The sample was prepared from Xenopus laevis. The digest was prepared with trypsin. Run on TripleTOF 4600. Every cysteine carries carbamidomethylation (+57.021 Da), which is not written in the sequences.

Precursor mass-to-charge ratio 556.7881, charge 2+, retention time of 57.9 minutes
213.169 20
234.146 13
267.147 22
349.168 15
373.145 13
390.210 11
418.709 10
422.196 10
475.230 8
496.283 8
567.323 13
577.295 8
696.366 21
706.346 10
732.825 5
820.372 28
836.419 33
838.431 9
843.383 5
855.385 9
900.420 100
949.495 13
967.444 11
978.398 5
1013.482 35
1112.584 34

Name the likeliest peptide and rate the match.
VLGM[+15.9949]EATTFK
Certainty: 99%

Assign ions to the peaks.
422.20: y7^2+, 496.28: y4, 567.32: y5, 696.37: y6, 836.42: y8-CH4SO, 843.38: y7, 900.42: y8, 1013.48: y9

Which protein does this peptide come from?
Glyoxalase domain-containing protein 5 (glod5, Q4KLB0), residues 54 to 63 (shared; other genes: 1).

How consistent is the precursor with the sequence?
The error is +3.0 ppm relative to the theoretical m/z of 556.7864.

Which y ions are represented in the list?
y4, y5, y6, y7, y8 and y9.